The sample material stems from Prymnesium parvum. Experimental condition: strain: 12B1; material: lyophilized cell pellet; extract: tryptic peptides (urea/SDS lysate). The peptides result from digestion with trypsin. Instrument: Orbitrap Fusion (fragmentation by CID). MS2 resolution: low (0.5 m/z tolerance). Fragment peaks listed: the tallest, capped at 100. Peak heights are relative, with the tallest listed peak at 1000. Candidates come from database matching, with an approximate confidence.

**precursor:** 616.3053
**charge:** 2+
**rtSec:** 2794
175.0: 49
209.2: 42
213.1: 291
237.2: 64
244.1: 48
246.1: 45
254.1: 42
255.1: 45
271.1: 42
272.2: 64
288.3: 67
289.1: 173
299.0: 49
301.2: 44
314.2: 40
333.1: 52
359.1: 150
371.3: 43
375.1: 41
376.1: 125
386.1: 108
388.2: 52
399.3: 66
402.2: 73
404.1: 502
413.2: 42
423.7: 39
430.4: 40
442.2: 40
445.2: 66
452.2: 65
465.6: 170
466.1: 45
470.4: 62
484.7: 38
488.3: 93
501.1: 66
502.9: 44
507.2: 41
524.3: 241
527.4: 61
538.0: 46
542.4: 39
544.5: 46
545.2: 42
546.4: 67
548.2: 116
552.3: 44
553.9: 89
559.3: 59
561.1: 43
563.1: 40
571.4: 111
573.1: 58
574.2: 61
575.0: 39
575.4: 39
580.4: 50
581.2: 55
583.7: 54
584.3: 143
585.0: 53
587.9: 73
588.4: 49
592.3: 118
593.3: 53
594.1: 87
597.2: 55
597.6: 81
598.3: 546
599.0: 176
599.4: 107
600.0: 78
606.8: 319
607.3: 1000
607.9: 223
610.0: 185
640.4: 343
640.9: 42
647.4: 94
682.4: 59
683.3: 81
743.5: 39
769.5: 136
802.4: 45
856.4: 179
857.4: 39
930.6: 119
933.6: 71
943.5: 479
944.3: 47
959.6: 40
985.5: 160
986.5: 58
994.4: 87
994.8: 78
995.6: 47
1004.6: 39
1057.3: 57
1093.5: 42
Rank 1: C(cam)QSSEPIAAIR
How sure: 0.99
Modifications: carbamidomethylation on C1 | Error: -5.4 ppm | Bonds covered: 7 of 10 | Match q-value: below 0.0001 | Protein match: Uncharacterized protein (AB1Y20_014704, A0AB34IE83) | Residues: 445-455 | Residues the ladder does not order: C1-Q2, P6-I7
Assignments: 175.0 [y1]; 288.3 [y2]; 430.4 [y4]; 640.4 [y6]; 769.5 [y7]; 856.4 [y8]; 943.5 [y9]; 289.1 [b2]; 376.1 [b3]; 592.3 [b5]; 802.4 [b7]; 413.2 [y4-NH3]; 271.1 [b2-H2O]; 359.1 [b3-NH3]; 445.2 [b4-H2O]; 574.2 [b5-H2O]; 607.3 [precursor-H2O++]; 593.3 [b5 M+1]; 857.4 [y8 M+1]